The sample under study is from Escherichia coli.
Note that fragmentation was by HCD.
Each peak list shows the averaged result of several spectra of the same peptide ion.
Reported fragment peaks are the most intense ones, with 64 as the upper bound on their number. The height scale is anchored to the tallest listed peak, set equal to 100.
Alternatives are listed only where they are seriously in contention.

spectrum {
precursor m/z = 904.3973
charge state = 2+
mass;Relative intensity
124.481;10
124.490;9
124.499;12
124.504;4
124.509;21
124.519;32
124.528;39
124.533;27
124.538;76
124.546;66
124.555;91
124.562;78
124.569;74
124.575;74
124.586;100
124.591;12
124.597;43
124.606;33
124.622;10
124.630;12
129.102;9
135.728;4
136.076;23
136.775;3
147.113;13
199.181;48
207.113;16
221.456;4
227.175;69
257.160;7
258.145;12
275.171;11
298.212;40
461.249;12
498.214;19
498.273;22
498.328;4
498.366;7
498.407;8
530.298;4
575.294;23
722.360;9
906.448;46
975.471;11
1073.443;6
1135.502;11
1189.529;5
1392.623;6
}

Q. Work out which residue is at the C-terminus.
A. K, that is, lysine.

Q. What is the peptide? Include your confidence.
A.
1. LLAYNC[Carbamidomethyl]S[Phospho]PSFNWQK (confidence 99%)

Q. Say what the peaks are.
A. 129.102 y1-H2O, 136.076 immonium Y, 147.113 y1, 199.181 a2, 227.175 b2, 257.160 y2-H2O, 258.145 y2-NH3, 275.171 y2, 298.212 b3, 461.249 y3, 575.294 y4, 722.360 y5, 906.448 y7, 975.471 y8-H3PO4, 1073.443 y8

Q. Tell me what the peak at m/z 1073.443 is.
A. m/z 1073.443 is labelled y8, which refers to the last 8 residues (SPSFNWQK), charge 1+.

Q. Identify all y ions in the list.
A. y1, y2, y3, y4, y5, y7 and y8.

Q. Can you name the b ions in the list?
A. b2 and b3.